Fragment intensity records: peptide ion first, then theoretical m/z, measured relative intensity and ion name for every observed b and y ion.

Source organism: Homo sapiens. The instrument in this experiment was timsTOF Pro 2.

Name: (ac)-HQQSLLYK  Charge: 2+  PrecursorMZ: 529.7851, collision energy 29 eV
310.176 / 100 = y2
423.260 / 31 = y3
436.194 / 7 = b3
523.226 / 15 = b4
536.344 / 15 = y4
636.310 / 50 = b5
749.394 / 18 = b6
912.457 / 14 = b7

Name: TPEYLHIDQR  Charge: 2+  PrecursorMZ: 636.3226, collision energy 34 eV
303.178 / 41 = y2
328.150 / 30 = b3
418.204 / 49 = y3
491.214 / 45 = b4
531.289 / 100 = y4
604.298 / 20 = b5
668.347 / 30 = y5
741.357 / 22 = b6
781.432 / 35 = y6
854.441 / 5 = b7
944.495 / 11 = y7
969.468 / 21 = b8
1073.537 / 11 = y8
1170.590 / 12 = y9

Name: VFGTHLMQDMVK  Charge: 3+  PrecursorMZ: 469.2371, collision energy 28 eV
246.181 / 74 = y2
377.222 / 43 = y3
492.249 / 43 = y4
501.249 / 97 = y8 2+
551.773 / 68 = y9 2+
580.284 / 71 = y10 2+
620.307 / 15 = y5
653.818 / 100 = y11 2+
655.356 / 55 = b6
751.348 / 78 = y6
786.397 / 62 = b7
864.432 / 15 = y7
1001.491 / 42 = y8

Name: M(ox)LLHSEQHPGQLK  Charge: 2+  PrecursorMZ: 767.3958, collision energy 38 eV
260.197 / 100 = y2
374.211 / 51 = b3
445.277 / 45 = y4
511.270 / 48 = b4
542.330 / 16 = y5
855.403 / 15 = b7
1023.522 / 26 = y9

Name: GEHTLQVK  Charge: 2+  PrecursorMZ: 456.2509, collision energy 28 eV
246.181 / 88 = y2
324.130 / 55 = b3
374.240 / 63 = y3
425.178 / 60 = b4
487.324 / 100 = y4
538.262 / 85 = b5
588.372 / 89 = y5
666.321 / 60 = b6
725.430 / 50 = y6
765.389 / 85 = b7

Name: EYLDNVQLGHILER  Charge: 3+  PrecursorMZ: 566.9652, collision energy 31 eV
293.113 / 48 = b2
304.162 / 12 = y2
334.198 / 20 = y5 2+
362.709 / 36 = y6 2+
417.246 / 28 = y3
419.251 / 19 = y7 2+
483.280 / 37 = y8 2+
521.224 / 11 = b4
530.330 / 29 = y4
532.814 / 33 = y9 2+
589.836 / 31 = y10 2+
647.349 / 47 = y11 2+
667.389 / 22 = y5
703.891 / 29 = y12 2+
724.410 / 100 = y6
785.423 / 31 = y13 2+
837.494 / 68 = y7
862.394 / 11 = b7
965.553 / 21 = y8
1064.621 / 12 = y9